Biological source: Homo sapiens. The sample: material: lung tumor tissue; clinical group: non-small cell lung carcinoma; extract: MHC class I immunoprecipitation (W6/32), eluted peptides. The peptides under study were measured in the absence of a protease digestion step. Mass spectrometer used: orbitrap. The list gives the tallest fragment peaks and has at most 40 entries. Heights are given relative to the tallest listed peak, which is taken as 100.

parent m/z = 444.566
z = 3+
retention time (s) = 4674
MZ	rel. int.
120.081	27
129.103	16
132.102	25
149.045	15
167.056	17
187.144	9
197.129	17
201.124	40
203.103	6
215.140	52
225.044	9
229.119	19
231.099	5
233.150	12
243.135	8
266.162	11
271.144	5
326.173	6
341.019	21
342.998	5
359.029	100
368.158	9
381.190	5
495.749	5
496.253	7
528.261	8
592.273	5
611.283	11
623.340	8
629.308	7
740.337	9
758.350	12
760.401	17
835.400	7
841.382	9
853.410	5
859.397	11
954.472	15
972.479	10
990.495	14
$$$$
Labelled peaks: {"132.102": "y1", "233.150": "y2", "623.340": "y5", "760.401": "y6", "990.495": "y8", "495.749": "y8++", "229.119": "b2", "215.140": "y2-H2O", "972.479": "y8-H2O", "201.124": "a2", "368.158": "internal TEH", "381.190": "internal HKD", "496.253": "internal TEHK", "528.261": "internal HKDF", "120.081": "imm F"}
Top hit: VEITEHKDFTL
ID confidence: firm, 99%
Intensity explained: 43% | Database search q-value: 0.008 | Species: Homo sapiens | Neutral mass: 1330.676 Da | Residues whose order the peaks leave open: V1-E2, T4-E5, K7-F9